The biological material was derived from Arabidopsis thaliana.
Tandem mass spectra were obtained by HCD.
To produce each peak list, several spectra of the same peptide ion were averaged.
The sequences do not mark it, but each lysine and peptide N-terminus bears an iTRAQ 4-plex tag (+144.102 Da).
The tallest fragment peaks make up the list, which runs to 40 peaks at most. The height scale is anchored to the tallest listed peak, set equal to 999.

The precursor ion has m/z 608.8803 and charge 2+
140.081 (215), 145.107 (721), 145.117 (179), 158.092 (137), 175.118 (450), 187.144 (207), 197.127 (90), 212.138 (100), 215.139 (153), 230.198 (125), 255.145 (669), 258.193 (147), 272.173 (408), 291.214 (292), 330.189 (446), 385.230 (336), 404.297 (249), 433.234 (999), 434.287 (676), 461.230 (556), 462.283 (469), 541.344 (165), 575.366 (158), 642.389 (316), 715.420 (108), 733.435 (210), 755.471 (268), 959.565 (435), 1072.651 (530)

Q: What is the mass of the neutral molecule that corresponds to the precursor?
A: 1215.746 Da [(m/z − 1.00728) × 2].

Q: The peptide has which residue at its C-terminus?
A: R, arginine.

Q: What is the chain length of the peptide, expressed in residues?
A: It contains 10 residues.

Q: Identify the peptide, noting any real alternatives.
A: LGFLTGLVPR (99%)

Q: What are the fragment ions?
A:
mz,ion
145.11,tag ion
158.09,y_1-17
175.12,y_1
187.14,internal-LT-28
197.13,internal-VP
215.14,internal-LT
230.20,a_1
255.15,y_2-17
258.19,b_1
272.17,y_2
434.29,a_3
462.28,b_3
541.34,y_5
575.37,b_4
642.39,y_6
715.42,b_6-18
733.44,b_6
755.47,y_7
959.57,y_9

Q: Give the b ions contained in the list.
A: b1, b3, b4 and b6.

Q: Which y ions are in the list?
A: y1, y2, y5, y6, y7 and y9.

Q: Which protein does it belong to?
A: V-type proton ATPase subunit a2 (VHA-a2, Q9SJT7), residues 192 to 201 (not unique: other genes encoding it, 1).